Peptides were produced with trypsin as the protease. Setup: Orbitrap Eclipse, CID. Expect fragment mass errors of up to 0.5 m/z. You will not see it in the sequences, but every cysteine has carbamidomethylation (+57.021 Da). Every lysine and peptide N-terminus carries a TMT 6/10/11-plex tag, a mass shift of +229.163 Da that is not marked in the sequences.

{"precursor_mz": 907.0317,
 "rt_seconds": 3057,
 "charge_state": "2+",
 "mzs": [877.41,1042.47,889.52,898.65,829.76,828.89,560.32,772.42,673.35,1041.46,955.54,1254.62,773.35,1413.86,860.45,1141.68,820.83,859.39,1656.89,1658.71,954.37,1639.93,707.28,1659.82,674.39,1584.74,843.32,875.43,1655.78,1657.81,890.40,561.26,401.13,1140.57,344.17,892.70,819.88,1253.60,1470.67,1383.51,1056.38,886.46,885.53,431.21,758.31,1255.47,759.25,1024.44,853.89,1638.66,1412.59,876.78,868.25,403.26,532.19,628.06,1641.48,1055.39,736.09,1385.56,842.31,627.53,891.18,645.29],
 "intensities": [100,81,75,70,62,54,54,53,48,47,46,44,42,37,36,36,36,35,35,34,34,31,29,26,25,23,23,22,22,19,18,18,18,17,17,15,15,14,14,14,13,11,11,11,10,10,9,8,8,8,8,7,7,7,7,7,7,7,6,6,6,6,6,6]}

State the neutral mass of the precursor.
From (m/z − 1.00728) × 2 we get 1812.049 Da.

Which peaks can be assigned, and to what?
401.13,y3 +PER
758.31,y4 +K
954.37,y6 +PV
1041.46,y7 +S
1140.57,y8 +V
1253.60,y9 +L
627.53,y9^2
344.17,b1 +N
431.21,b2 +S
560.32,b3 +E
673.35,b4 +L
772.42,b5 +V
859.39,b6 +S
1055.39,b8 +PV
1412.59,b9 +K
1638.66,b11 +PE
819.88,b11^2
1024.44,y7-NH3
842.31,b6-NH3
403.26,a2
532.19,a3
645.29,a4
561.26,b3 isotope
674.39,b4 isotope

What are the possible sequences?
NSELVSPVKPER (prob. 99%)